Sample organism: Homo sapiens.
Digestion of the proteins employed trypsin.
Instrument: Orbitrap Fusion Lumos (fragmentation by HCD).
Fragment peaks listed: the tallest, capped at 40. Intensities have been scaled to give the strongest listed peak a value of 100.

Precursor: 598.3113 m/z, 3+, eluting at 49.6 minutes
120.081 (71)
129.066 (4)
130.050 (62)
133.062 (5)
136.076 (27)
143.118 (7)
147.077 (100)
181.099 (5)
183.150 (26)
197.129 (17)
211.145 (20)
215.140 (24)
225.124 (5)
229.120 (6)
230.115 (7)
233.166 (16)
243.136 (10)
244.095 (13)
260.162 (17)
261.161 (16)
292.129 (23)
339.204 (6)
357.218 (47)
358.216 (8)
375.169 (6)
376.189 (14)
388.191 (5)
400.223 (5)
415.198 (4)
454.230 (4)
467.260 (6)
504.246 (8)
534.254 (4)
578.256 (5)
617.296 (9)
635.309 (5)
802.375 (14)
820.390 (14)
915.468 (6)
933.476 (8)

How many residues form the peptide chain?
The peptide is 15 residues long.

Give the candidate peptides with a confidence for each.
  EIYQTQGIFLDQPLQ (99%)

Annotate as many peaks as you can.
147.077 [y1], 120.081 [Imm-F], 130.050 [y1-17], 357.218 [y3], 136.076 [Imm-Y], 183.150 [int(PL-28)], 215.140 [a2], 292.129 [int(YQ)], 211.145 [int(PL)], 260.162 [y2], 261.161 [int(IF)], 233.166 [int(IF-28)], 820.390 [b7], 802.375 [b7-18], 376.189 [int(FLD)], 244.095 [int(DQ)], 243.136 [b2], 617.296 [b5-18], 933.476 [b8], 504.246 [int(FLDQ)], 230.115 [int(QT)], 915.468 [b8-18], 339.204 [y3-18], 229.120 [int(LD)], 400.223 [int(TQGI)], 388.191 [b3-18], 635.309 [b5], 225.124 [b2-18], 454.230 [int(LDQP)], 129.066 [y1-18], 534.254 [b4], 415.198 [int(QTQG)]

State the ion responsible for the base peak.
What appears at m/z 147.077 is y1, namely the last residue (Q), charge 1+.

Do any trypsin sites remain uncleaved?
It has none.

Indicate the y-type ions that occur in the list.
y1, y2 and y3.

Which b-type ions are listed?
b2, b4, b5, b7 and b8.